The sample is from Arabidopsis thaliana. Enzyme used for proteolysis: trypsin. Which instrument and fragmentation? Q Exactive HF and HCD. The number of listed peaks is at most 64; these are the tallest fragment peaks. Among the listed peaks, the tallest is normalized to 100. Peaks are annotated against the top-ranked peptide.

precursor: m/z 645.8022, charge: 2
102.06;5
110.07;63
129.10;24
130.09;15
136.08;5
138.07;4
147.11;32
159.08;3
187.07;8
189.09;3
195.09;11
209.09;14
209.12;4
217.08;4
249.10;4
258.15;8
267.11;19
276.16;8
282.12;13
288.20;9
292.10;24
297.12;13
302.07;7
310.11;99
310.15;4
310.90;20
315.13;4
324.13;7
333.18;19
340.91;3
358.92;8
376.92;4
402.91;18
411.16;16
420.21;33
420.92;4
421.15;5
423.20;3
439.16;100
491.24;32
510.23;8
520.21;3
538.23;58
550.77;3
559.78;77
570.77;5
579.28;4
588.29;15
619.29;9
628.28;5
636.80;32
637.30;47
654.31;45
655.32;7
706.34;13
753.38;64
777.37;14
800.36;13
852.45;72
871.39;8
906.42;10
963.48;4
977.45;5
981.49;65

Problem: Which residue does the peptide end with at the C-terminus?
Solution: K, that is, lysine.

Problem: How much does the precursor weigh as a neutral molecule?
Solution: Mass (neutral) 1289.590 Da, computed as (m/z − 1.00728) × 2.

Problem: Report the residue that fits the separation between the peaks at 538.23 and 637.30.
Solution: The gap equals 99.07 and corresponds to valine (V), which has a residue mass of 99.07.

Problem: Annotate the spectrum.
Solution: 102.06 imm(E) | 110.07 imm(H) | 129.10 y1-H2O | 130.09 y1-NH3 | 136.08 imm(Y) | 147.11 y1 | 159.08 AS internal | 187.07 GE internal | 195.09 GH internal | 249.10 HE-H2O internal | 258.15 y2-H2O | 267.11 HE internal | 276.16 y2 | 282.12 a3 | 292.10 b3-H2O | 310.11 b3 | 333.18 y3 | 411.16 a4 | 420.21 y4 | 421.15 b4-H2O | 423.20 GHEV internal | 439.16 b4 | 491.24 y5 | 510.23 a5 | 520.21 b5-H2O | 538.23 b5 | 550.77 y10-H2O 2+ | 559.78 y10 2+ | 579.28 y11-H2O 2+ | 588.29 y11 2+ | 636.80 p-H2O 2+ | 637.30 b6 | 654.31 y6 | 753.38 y7 | 800.36 b7 | 852.45 y8 | 871.39 b8 | 963.48 y9-H2O | 981.49 y9

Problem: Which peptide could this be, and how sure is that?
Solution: DGHEVVYASGEK
Posterior probability: 0.99

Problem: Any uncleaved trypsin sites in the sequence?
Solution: There are none.

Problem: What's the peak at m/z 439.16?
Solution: m/z 439.16 is due to b4, that is, the first 4 residues (DGHE), charge 1+.

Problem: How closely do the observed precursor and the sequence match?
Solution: Calculated m/z 645.8017 implies an error of +0.8 ppm.

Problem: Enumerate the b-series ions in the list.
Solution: b3, b4, b5, b6, b7 and b8.